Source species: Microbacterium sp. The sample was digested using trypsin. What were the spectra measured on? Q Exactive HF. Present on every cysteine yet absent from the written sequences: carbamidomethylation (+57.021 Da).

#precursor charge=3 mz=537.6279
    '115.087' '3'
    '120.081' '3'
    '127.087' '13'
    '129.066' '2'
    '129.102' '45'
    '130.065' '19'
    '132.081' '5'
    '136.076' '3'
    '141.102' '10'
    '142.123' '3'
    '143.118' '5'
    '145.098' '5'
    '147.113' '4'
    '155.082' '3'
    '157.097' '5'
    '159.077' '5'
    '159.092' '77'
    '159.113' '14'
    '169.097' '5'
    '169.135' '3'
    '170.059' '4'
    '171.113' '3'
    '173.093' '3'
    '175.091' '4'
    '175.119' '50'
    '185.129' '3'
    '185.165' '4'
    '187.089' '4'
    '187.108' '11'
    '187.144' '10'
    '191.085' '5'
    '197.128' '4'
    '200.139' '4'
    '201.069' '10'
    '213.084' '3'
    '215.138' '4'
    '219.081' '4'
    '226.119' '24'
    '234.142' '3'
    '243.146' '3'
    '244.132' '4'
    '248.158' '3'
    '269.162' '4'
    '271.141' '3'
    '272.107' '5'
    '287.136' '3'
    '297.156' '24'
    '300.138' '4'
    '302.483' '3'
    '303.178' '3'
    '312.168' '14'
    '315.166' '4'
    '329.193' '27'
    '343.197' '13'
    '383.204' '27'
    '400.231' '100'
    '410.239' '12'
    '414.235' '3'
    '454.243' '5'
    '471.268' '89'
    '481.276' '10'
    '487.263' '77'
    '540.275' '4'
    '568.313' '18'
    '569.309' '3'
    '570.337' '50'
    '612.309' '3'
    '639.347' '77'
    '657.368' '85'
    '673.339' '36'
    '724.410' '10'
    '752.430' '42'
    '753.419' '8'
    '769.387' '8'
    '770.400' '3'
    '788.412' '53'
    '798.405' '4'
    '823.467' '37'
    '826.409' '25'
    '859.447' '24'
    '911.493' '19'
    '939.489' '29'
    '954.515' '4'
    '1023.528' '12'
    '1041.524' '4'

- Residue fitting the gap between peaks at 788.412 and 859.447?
  Observed difference: 71.035. Matching residue: alanine (A). Residue mass: 71.037.

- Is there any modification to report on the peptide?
  No, none.

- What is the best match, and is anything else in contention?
  KDVPAGALAMSVAPQR, probability 0.99

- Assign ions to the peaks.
  AG internal 129.066, PA-CO internal 141.102, VA-CO internal 143.118, SV-CO internal 159.113, PA internal 169.097, VP-CO internal 169.135, VA internal 171.113, y1 175.119, AL internal 185.129, SV internal 187.108, MS-CO internal 191.085, VP internal 197.128, MS-H2O internal 201.069, MS internal 219.081, b2-H2O 226.119, b2 244.132, APQ internal 297.156, y2 303.178, b3 343.197, y3-NH3 383.204, y3 400.231, PAGAL internal 410.239, y4-NH3 454.243, y4 471.268, PAGALA internal 481.276, b6 568.313, y5 570.337, b7 639.347, y6 657.368, b8 752.430, y7-H2O 770.400, y7 788.412, b9 823.467, y8 859.447, b10 954.515, b11-H2O 1023.528

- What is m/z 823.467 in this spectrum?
  m/z: 823.467 | Ion: b9 | Description: the first 9 residues (KDVPAGALA), charge 1+